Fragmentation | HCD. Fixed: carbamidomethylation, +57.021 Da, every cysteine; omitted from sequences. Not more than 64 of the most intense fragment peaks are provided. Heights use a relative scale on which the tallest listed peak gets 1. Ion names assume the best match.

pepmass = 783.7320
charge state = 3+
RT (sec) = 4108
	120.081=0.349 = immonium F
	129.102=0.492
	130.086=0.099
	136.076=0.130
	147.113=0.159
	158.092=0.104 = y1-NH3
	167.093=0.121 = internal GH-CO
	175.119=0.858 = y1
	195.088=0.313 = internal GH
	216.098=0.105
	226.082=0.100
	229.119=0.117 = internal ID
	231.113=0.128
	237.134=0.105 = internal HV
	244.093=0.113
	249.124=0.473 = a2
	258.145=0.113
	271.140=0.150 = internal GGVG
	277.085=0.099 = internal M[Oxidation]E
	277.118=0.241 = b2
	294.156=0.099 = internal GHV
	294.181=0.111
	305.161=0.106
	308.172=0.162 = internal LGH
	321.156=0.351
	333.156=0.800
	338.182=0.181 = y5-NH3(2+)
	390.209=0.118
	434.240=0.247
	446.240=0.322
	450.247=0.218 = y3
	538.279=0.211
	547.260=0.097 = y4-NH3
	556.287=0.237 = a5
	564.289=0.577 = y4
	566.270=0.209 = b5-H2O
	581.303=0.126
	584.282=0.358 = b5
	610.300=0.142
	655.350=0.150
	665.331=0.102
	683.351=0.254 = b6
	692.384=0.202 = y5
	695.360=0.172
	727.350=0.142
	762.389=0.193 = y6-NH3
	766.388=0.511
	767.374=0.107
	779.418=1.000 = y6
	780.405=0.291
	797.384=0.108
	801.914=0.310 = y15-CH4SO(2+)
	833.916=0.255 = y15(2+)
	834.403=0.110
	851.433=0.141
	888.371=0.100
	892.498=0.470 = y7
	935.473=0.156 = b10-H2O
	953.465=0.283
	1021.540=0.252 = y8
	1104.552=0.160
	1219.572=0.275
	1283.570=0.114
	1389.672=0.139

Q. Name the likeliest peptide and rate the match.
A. EFLGHVGGVGIDM[Oxidation]EISKNFQR [very high, 99%]

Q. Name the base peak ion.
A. The peak at m/z 779.418 is assigned to y6, which represents the last 6 residues (SKNFQR), charge 1+.